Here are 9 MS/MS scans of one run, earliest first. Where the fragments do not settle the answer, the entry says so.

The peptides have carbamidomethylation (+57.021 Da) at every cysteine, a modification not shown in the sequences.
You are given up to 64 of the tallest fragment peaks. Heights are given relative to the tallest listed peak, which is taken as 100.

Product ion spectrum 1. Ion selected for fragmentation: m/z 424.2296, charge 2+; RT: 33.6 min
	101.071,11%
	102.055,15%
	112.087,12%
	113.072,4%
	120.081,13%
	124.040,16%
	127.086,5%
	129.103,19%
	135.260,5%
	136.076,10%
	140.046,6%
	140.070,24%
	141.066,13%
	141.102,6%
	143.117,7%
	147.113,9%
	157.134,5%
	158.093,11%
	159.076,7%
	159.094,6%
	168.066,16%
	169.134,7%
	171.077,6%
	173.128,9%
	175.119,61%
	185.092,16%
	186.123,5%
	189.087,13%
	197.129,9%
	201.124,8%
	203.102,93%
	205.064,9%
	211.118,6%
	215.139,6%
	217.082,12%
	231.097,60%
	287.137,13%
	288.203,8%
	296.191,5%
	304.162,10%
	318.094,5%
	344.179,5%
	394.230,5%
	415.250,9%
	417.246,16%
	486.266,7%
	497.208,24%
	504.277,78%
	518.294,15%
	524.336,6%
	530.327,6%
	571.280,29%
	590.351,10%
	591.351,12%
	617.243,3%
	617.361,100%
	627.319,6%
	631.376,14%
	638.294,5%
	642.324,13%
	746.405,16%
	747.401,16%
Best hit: TELSIER (prob. 90%)
Formula: C35H62N10O14 | Mass error: -0.1 ppm | Bond coverage: 6 of 6 | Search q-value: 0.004 | From protein: Pyrrolidone-carboxylate peptidase (pcp1, Q1LSC3) | Position in protein: 77-83
Matched peaks:
	101.071,11% (none)
	102.055,15% (imm. E)
	112.087,12% (imm. R-NH3)
	113.072,4% (none)
	120.081,13% (none)
	124.040,16% (none)
	127.086,5% (none)
	129.103,19% (none)
	135.260,5% (none)
	136.076,10% (none)
	140.046,6% (none)
	140.070,24% (none)
	141.066,13% (none)
	141.102,6% (none)
	143.117,7% (none)
	147.113,9% (none)
	157.134,5% (none)
	158.093,11% (y1-NH3)
	159.076,7% (none)
	159.094,6% (none)
	168.066,16% (none)
	169.134,7% (none)
	171.077,6% (none)
	173.128,9% (internal-LS-CO)
	175.119,61% (y1)
	185.092,16% (none)
	186.123,5% (none)
	189.087,13% (none)
	197.129,9% (none)
	201.124,8% (internal-LS)
	203.102,93% (a2)
	205.064,9% (none)
	211.118,6% (none)
	215.139,6% (none)
	217.082,12% (none)
	231.097,60% (b2)
	287.137,13% (y2-NH3)
	288.203,8% (none)
	296.191,5% (none)
	304.162,10% (y2)
	318.094,5% (none)
	344.179,5% (b3)
	394.230,5% (none)
	415.250,9% (none)
	417.246,16% (y3)
	486.266,7% (y4-H2O)
	497.208,24% (none)
	504.277,78% (y4)
	518.294,15% (none)
	524.336,6% (none)
	530.327,6% (none)
	571.280,29% (none)
	590.351,10% (none)
	591.351,12% (none)
	617.243,3% (none)
	617.361,100% (y5)
	627.319,6% (none)
	631.376,14% (none)
	638.294,5% (none)
	642.324,13% (none)
	746.405,16% (y6)
	747.401,16% (none)

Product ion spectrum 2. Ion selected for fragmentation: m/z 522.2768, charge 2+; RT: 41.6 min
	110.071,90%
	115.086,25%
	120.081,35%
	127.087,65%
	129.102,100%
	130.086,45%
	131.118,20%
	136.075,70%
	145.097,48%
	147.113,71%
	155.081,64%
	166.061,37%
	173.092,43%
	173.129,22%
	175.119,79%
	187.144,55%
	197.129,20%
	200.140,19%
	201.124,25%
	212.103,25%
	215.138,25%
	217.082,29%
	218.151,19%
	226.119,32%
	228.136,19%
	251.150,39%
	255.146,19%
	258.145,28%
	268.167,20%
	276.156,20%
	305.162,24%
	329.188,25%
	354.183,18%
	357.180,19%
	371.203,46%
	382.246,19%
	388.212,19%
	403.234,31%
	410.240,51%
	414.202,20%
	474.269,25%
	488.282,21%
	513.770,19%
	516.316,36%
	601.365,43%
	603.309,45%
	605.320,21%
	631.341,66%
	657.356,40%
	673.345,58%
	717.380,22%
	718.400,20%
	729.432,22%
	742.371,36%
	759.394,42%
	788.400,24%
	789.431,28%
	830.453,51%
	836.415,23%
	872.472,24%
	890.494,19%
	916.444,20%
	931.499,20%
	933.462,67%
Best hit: AALANLDEAR (prob. 40%)
Matched peaks:
	110.071,90% (none)
	115.086,25% (a2)
	120.081,35% (none)
	127.087,65% (none)
	129.102,100% (none)
	130.086,45% (none)
	131.118,20% (none)
	136.075,70% (none)
	145.097,48% (none)
	147.113,71% (none)
	155.081,64% (none)
	166.061,37% (none)
	173.092,43% (none)
	173.129,22% (none)
	175.119,79% (y1)
	187.144,55% (none)
	197.129,20% (none)
	200.140,19% (none)
	201.124,25% (none)
	212.103,25% (none)
	215.138,25% (none)
	217.082,29% (none)
	218.151,19% (none)
	226.119,32% (none)
	228.136,19% (none)
	251.150,39% (none)
	255.146,19% (none)
	258.145,28% (none)
	268.167,20% (none)
	276.156,20% (none)
	305.162,24% (none)
	329.188,25% (none)
	354.183,18% (none)
	357.180,19% (none)
	371.203,46% (none)
	382.246,19% (none)
	388.212,19% (none)
	403.234,31% (none)
	410.240,51% (none)
	414.202,20% (none)
	474.269,25% (none)
	488.282,21% (none)
	513.770,19% (prec-NH3 2+)
	516.316,36% (none)
	601.365,43% (none)
	603.309,45% (y5)
	605.320,21% (none)
	631.341,66% (none)
	657.356,40% (none)
	673.345,58% (none)
	717.380,22% (none)
	718.400,20% (none)
	729.432,22% (none)
	742.371,36% (none)
	759.394,42% (none)
	788.400,24% (y7)
	789.431,28% (none)
	830.453,51% (none)
	836.415,23% (none)
	872.472,24% (none)
	890.494,19% (none)
	916.444,20% (none)
	931.499,20% (none)
	933.462,67% (none)

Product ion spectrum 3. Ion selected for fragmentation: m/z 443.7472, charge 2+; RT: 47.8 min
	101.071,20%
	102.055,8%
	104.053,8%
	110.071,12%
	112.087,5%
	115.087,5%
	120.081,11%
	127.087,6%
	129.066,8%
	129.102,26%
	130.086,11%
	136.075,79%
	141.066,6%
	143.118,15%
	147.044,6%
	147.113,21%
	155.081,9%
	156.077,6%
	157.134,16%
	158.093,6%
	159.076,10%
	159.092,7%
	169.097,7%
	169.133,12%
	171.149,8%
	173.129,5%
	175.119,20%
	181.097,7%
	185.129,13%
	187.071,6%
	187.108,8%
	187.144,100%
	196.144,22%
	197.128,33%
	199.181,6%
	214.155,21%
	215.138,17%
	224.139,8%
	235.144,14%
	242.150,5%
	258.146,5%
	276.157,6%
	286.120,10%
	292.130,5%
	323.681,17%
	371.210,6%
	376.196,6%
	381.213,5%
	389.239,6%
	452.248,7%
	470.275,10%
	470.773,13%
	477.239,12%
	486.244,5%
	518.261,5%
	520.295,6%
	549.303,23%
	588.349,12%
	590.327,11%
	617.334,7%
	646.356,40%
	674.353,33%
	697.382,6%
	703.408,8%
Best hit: unknown

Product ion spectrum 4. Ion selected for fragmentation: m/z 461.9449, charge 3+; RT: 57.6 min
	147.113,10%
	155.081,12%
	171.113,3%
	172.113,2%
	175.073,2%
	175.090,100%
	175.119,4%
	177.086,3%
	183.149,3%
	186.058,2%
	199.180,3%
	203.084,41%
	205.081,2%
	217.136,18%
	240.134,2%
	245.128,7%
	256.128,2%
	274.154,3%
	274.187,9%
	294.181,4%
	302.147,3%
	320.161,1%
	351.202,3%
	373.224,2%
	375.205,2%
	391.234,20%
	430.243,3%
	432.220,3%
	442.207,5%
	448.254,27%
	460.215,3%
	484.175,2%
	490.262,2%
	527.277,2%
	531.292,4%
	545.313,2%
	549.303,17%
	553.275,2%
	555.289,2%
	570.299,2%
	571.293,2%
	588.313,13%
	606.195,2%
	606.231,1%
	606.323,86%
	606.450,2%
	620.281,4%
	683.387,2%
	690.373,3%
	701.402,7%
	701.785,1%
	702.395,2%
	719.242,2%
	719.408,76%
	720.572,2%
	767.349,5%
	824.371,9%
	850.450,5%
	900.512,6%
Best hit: ILEKPITVTDVR (prob. 50%)
Matched peaks:
	147.113,10% (none)
	155.081,12% (none)
	171.113,3% (none)
	172.113,2% (none)
	175.073,2% (none)
	175.090,100% (none)
	175.119,4% (y1)
	177.086,3% (none)
	183.149,3% (none)
	186.058,2% (none)
	199.180,3% (a2)
	203.084,41% (none)
	205.081,2% (none)
	217.136,18% (none)
	240.134,2% (none)
	245.128,7% (none)
	256.128,2% (none)
	274.154,3% (none)
	274.187,9% (y2)
	294.181,4% (none)
	302.147,3% (none)
	320.161,1% (none)
	351.202,3% (none)
	373.224,2% (none)
	375.205,2% (none)
	391.234,20% (none)
	430.243,3% (none)
	432.220,3% (none)
	442.207,5% (none)
	448.254,27% (none)
	460.215,3% (none)
	484.175,2% (none)
	490.262,2% (y4)
	527.277,2% (none)
	531.292,4% (none)
	545.313,2% (none)
	549.303,17% (none)
	553.275,2% (none)
	555.289,2% (none)
	570.299,2% (none)
	571.293,2% (none)
	588.313,13% (none)
	606.195,2% (none)
	606.231,1% (none)
	606.323,86% (none)
	606.450,2% (none)
	620.281,4% (none)
	683.387,2% (none)
	690.373,3% (y6)
	701.402,7% (none)
	701.785,1% (none)
	702.395,2% (none)
	719.242,2% (none)
	719.408,76% (none)
	720.572,2% (none)
	767.349,5% (none)
	824.371,9% (none)
	850.450,5% (none)
	900.512,6% (y8)
Probable co-eluting peptide: AMIGTGPFK [z=2] - y1 147.113, b2 203.084, y2 294.181, y3 391.234, y4 448.254, y5 549.303, y6 606.323, y7 719.408, y8 850.450

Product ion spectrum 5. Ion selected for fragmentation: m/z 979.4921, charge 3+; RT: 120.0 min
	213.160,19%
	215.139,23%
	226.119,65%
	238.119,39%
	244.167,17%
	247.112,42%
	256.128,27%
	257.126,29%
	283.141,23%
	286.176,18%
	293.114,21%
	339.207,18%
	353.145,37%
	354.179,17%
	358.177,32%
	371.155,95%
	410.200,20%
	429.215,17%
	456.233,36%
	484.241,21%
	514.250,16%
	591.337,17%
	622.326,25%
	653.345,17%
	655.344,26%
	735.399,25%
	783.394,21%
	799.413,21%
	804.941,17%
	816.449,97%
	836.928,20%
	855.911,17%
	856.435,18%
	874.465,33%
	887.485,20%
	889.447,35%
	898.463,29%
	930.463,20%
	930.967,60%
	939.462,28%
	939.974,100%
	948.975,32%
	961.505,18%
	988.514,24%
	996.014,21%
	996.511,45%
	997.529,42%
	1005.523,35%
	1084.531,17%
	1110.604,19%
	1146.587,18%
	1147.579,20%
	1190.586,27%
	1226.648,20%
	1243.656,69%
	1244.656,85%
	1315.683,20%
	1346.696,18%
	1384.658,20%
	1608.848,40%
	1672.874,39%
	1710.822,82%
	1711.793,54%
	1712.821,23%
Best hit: unknown

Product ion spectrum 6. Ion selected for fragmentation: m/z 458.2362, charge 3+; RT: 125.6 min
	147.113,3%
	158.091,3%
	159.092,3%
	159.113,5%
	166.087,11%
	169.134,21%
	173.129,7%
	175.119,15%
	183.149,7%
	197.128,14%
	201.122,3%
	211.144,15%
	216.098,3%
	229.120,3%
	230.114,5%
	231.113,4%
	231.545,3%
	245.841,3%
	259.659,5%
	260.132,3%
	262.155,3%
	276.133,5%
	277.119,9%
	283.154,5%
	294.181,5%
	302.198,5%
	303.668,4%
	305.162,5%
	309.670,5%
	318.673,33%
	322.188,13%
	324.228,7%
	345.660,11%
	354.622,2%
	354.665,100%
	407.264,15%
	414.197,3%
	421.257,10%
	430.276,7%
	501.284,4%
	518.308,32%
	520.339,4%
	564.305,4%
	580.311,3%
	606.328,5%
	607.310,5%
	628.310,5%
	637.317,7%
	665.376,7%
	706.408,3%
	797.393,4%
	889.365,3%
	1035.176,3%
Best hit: none found

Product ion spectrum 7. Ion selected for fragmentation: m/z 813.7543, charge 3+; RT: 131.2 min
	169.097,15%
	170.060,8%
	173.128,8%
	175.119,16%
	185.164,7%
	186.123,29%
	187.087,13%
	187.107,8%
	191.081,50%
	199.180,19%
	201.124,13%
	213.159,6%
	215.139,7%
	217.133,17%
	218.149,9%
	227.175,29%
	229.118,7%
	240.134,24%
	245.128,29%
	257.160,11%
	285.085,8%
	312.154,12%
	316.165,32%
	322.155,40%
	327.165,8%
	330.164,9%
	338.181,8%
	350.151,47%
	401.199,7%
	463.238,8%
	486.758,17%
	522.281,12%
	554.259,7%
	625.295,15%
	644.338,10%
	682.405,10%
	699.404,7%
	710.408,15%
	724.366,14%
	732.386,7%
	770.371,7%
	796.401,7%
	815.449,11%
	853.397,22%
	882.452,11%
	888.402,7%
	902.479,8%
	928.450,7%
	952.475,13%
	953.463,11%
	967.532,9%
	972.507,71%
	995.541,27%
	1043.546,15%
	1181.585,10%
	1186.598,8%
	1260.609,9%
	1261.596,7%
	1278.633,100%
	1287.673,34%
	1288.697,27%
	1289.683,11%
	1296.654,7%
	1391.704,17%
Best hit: no confident match

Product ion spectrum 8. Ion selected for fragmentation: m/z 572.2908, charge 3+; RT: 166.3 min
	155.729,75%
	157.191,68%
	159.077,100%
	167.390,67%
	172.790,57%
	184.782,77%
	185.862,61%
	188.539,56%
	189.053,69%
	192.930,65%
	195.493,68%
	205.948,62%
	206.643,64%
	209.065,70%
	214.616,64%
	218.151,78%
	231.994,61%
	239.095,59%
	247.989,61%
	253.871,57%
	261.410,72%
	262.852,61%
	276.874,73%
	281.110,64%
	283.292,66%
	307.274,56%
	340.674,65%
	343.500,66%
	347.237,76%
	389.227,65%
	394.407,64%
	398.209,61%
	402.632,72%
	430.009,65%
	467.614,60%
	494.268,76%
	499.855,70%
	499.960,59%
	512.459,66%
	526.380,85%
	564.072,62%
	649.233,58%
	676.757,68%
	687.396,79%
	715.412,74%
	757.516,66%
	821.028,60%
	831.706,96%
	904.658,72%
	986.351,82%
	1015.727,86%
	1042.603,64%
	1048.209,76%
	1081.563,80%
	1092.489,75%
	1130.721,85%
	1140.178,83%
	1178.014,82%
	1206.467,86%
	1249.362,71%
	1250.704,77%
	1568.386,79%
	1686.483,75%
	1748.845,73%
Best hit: none found

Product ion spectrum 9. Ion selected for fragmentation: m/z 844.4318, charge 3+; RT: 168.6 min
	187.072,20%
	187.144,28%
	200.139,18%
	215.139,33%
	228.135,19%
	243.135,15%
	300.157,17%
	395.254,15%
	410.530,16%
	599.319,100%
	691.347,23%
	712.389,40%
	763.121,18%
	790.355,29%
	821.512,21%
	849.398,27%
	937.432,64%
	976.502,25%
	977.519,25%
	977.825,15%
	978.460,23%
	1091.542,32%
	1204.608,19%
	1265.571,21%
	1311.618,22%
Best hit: unidentified

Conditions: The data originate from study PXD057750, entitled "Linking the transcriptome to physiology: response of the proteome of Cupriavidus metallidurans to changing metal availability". Material from Cupriavidus metallidurans CH34 was analysed. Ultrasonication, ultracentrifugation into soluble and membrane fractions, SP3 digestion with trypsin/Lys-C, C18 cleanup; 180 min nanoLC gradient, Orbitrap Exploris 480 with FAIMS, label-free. Sample details: medium: Tris-buffered mineral salt medium with sodium gluconate. Enzyme: trypsin. These are HCD spectra acquired on Orbitrap Exploris 480.